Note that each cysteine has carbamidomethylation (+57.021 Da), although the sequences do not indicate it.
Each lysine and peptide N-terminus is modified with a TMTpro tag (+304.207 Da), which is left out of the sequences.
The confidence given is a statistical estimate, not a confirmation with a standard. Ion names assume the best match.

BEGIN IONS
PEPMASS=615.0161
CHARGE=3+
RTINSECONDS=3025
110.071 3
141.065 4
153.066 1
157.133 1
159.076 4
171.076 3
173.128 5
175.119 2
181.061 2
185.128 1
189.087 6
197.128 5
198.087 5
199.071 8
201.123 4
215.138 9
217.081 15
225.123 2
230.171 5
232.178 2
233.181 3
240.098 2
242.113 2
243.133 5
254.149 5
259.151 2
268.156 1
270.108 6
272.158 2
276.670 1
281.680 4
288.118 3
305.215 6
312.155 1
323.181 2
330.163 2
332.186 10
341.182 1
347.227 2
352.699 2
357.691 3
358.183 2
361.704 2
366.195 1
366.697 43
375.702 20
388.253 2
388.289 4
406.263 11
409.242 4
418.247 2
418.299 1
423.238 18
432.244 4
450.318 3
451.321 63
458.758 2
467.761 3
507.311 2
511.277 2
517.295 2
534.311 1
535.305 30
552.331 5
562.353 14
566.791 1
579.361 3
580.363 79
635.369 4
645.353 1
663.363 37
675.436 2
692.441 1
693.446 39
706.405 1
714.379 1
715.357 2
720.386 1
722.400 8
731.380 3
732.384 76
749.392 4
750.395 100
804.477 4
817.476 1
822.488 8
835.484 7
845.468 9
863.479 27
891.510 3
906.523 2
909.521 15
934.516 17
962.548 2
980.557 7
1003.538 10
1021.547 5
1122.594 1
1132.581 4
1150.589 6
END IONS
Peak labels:
- int. AS-H2O, 141.065
- int. LA-CO, 157.133
- int. AS, 159.076
- int. SL-CO, 173.128
- int. LA, 185.128
- int. SE-CO, 189.087
- int. SE-H2O, 199.071
- int. SL, 201.123
- int. EL-CO, 215.138
- int. SE, 217.081
- int. EL-H2O, 225.123
- int. EL, 243.133
- int. SLA-H2O, 254.149
- int. ASE-H2O, 270.108
- int. SLA, 272.158
- y2-H2O 2+, 281.680
- int. ASE, 288.118
- intact tag, 305.215
- int. SEL-H2O, 312.155
- int. SEL, 330.163
- y3 2+, 347.227
- b1, 406.263
- y1, 451.321
- a2, 507.311
- b2-H2O, 517.295
- b2, 535.305
- y2-H2O, 562.353
- y2, 580.363
- a3, 635.369
- b3-H2O, 645.353
- b3, 663.363
- y3-H2O, 675.436
- y3, 693.446
- a4, 722.400
- b4-H2O, 732.384
- b4, 750.395
- y4-H2O, 804.477
- y4, 822.488
- a5, 835.484
- b5-H2O, 845.468
- b5, 863.479
- y5-H2O, 891.510
- a6, 906.523
- y5, 909.521
- b6, 934.516
- y6-H2O, 962.548
- y6, 980.557
- b7-H2O, 1003.538
- b7, 1021.547
- a8, 1122.594
- b8-H2O, 1132.581
- b8, 1150.589
Candidate: TEQSLASELEK (confident, 99%)
Precursor error: +1.8 ppm
Cleavages seen: 10 of 10
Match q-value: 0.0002
Neutral mass: 1842.026 Da
Order not shown by the fragments: none

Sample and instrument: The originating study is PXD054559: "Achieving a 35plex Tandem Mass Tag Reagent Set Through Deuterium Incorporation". Taxonomy: Homo sapiens. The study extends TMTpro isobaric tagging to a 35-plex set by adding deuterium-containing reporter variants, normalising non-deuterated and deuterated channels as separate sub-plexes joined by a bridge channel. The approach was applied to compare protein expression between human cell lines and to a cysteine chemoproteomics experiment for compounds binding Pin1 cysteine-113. Conditions of this sample: material: cells. The digesting enzyme was trypsin. Fragmentation was carried out by HCD.